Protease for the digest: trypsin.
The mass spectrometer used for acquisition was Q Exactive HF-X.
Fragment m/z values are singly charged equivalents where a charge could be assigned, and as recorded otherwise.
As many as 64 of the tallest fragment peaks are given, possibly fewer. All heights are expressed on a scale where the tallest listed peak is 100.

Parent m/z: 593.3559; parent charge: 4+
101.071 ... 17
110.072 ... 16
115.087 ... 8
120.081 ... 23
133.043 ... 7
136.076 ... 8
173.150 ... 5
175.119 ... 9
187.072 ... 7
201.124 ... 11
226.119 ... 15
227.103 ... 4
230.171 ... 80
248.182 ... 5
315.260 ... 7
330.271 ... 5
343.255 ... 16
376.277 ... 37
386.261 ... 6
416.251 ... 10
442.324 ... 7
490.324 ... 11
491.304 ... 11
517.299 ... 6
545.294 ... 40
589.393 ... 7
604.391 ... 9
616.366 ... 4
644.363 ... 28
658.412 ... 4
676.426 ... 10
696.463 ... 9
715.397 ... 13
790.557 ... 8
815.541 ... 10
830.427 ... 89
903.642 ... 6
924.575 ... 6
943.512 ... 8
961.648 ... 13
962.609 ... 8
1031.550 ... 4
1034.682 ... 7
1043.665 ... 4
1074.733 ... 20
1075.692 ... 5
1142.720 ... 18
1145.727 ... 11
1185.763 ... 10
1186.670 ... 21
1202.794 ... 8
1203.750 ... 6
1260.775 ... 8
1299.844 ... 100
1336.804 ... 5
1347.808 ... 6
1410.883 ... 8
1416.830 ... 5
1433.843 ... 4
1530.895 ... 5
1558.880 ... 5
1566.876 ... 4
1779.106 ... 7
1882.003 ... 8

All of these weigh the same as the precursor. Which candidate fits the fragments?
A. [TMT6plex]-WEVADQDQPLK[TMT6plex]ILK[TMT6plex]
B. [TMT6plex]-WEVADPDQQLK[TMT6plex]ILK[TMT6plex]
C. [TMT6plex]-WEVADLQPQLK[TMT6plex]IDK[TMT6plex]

C
b and y ions matched: 6 for A, 6 for B and 13 for C.

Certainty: 99%
Fragment assignments: 101.071 [imm Q]; 187.072 [internal-AD]; 226.119 [internal-QP]; 230.171 [tag ion]; 376.277 [y1+]; 416.251 [b1+]; 491.304 [y2+]; 517.299 [a2+]; 545.294 [b2+]; 604.391 [y3+]; 616.366 [a3+]; 644.363 [b3+]; 696.463 [internal-PQLK[TMT6plex]]; 715.397 [b4+]; 830.427 [b5+]; 924.575 [internal-PQLK[TMT6plex]ID]; 943.512 [b6+]; 961.648 [y4+]; 1074.733 [y5+]; 1185.763 [y6-NH3+]; 1202.794 [y6+]; 1299.844 [y7+]; 1410.883 [y8-NH3+]